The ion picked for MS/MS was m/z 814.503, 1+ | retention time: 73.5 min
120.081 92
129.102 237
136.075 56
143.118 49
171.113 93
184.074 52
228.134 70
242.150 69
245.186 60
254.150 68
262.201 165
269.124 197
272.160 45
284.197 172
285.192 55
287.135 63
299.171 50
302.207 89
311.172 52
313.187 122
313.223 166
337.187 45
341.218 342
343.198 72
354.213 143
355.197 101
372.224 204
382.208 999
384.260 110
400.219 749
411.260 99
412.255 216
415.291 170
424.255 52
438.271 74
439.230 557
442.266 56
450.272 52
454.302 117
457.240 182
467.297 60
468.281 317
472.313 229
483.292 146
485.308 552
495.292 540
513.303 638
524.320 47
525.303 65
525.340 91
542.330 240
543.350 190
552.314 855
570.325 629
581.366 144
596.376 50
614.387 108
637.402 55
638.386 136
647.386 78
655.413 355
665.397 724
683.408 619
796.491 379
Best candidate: LSAAGIGLL
Assignment confidence: very strong
Elemental formula: C37H67N9O11 | Calculated mass: 813.4960 Da | Matched intensity: 70% | Bonds covered: 7 of 8 | Residues the ladder does not order: L1-S2
Fragment assignments: 245.186 [y2] | 302.207 [y3] | 415.291 [y4] | 472.313 [y5] | 543.350 [y6] | 614.387 [y7] | 272.160 [b3] | 343.198 [b4] | 400.219 [b5] | 513.303 [b6] | 570.325 [b7] | 683.408 [b8] | 284.197 [y3-H2O] | 382.208 [b5-H2O] | 495.292 [b6-H2O] | 552.314 [b7-H2O] | 665.397 [b8-H2O] | 372.224 [a5] | 485.308 [a6] | 542.330 [a7] | 655.413 [a8] | 796.491 [prec-H2O] | 143.118 [int GI-CO] | 171.113 [int GI] | 228.134 [int GIG] | 242.150 [int AGI] | 287.135 [int SAAG] | 299.171 [int AGIG] | 313.187 [int AAGI] | 341.218 [int GIGL]

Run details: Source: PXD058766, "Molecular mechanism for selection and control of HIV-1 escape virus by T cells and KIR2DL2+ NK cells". Species in the dataset: Homo sapiens and Human immunodeficiency virus 1. Sample details: strain: CD4.221-C*12:02; material: B lymphoblastoid cells; treatment: HIV-1 NL4-3 PolV472A infection; genotype: virus Pol V472A mutant; time: 3 days post infection; extract: HLA class I peptides (W6/32 immunoprecipitation); fraction: even fraction pool. The peptides under study were measured in the absence of a protease digestion step. Analysis was carried out on Q Exactive HF.